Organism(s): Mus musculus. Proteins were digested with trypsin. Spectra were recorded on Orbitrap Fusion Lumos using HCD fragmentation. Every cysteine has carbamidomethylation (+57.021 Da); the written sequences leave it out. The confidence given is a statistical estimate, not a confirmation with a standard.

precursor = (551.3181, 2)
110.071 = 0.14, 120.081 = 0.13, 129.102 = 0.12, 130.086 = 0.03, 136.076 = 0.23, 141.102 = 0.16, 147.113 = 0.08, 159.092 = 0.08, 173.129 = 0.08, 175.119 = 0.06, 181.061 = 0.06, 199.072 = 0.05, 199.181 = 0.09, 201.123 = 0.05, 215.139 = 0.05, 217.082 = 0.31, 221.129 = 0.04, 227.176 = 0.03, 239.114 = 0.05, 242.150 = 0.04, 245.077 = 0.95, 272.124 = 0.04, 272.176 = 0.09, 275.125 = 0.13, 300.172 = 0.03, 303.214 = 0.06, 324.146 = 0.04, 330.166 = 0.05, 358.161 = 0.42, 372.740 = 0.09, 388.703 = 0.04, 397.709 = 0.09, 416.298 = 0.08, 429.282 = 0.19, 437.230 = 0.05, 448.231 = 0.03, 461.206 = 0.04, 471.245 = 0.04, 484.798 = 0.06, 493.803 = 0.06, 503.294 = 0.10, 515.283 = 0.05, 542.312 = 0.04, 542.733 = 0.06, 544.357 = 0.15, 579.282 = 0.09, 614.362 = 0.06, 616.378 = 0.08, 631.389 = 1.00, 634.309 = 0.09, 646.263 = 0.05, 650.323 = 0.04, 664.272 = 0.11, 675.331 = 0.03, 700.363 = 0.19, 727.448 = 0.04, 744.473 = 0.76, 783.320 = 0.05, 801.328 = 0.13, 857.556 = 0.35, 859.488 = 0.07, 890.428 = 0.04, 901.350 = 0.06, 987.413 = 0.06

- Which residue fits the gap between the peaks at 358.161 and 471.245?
  Difference 113.084, in line with leucine or isoleucine (L/I) (residue mass 113.084).

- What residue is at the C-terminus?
  Lysine, symbol K.

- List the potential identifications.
  DELLSQIRK (confidence 99%)

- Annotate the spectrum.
  147.113 -> y(1) +K; 303.214 -> y(2) +R; 416.298 -> y(3) +I; 544.357 -> y(4) +Q; 631.389 -> y(5) +S; 744.473 -> y(6) +L; 372.740 -> y(6)++; 857.556 -> y(7) +L; 429.282 -> y(7)++; 493.803 -> y(8)++ +E; 245.077 -> b(2) +DE; 358.161 -> b(3) +L; 471.245 -> b(4) +L; 129.102 -> y(1)-H2O; 130.086 -> y(1)-NH3; 614.362 -> y(5)-NH3; 727.448 -> y(6)-NH3; 484.798 -> y(8)-H2O++; 217.082 -> a(2); 330.166 -> a(3); 542.312 -> prec-H2O++; 173.129 -> internal LS-CO; 199.181 -> internal LL-CO; 201.123 -> internal LS; 227.176 -> internal LL; 242.150 -> internal QI

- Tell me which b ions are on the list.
  b2, b3 and b4.

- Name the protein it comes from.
  Leucine-rich repeat flightless-interacting protein 2 (Lrrfip2, Q91WK0), residues 272 to 280.

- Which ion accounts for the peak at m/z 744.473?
  Peak m/z 744.473 -> y(6): the last 6 residues (LSQIRK), charge 1+.